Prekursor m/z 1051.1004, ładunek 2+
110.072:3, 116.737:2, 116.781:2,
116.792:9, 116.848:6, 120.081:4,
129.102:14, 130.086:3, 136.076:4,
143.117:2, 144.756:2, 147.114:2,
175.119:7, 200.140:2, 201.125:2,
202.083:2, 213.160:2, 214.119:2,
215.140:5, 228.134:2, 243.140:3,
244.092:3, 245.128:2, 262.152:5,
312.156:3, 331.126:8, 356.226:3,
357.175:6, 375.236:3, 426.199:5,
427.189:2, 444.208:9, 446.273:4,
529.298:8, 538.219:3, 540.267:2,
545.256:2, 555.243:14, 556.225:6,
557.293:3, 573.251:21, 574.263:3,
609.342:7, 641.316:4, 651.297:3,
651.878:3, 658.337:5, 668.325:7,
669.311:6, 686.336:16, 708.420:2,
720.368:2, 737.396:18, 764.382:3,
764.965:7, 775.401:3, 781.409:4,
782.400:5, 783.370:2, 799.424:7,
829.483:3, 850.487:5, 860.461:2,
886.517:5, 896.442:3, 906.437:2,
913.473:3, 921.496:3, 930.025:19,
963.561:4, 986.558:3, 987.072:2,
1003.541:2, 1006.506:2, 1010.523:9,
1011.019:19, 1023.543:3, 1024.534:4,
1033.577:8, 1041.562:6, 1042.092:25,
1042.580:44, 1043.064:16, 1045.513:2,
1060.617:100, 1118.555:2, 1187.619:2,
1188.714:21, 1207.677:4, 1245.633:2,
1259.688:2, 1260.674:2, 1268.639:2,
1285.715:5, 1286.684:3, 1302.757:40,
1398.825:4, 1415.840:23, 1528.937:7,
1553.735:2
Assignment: EISNELLNKPLIQYAISR
ID confidence: probable, 90%
Modifications: none
Precursor error: +13.5 ppm
Matched intensity: 74%
Protein match: HEAT repeat protein (MMP1033, Q6LYF8)
Protein positions: 93-110
Protein's organism: Methanococcus maripaludis
Observed mass: 2100.186 Da
Order not shown by the fragments: none
Peak labels:
y9	1060.617
precursor-NH3++	1042.580
y11	1302.757
precursor-H2O++	1042.092
y12	1415.840
y10	1188.714
b5	573.251
y16++	930.025
y6	737.396
b6	686.336
b5-H2O	555.243
b4	444.208
internal SNE	331.126
b7	799.424
y1	175.119
y5	609.342
y13	1528.937
b6-H2O	668.325
y13++	764.965
internal NEL	357.175
b9	1041.562
b6-NH3	669.311
b5-NH3	556.225
y7	850.487
y15++	886.517
y2	262.152
b4-H2O	426.199
b7-NH3	782.400
y11-NH3	1285.715
a2	215.140
y12-NH3	1398.825
y4	446.273
Imm-Y	136.076
b9-NH3	1024.534
b7-H2O	781.409
y8	963.561
y17++	986.558
b8	913.473
y16-NH3++	921.496
y14++	829.483
internal NE	244.092
y11++	651.878
b9-H2O	1023.543
y3	375.236
b3-H2O	312.156
b8-NH3	896.442
y12++	708.420
internal LN-CO	200.140
a5	545.256
internal LN	228.134
y2-NH3	245.128
b4-NH3	427.189
y6-NH3	720.368
internal SN	202.083
internal IS	201.125

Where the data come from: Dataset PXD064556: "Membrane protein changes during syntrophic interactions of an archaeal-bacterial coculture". Species listed for the study: Nitratidesulfovibrio vulgaris str. Hildenborough and Methanococcus maripaludis S2. Conditions of this sample: treatment: monoculture; material: whole cells; medium: CCMA medium, anaerobic, 37 °C; time: stationary phase. Proteins were digested with trypsin. For these measurements the instrument was Orbitrap Exploris 480 and fragmentation was done by HCD.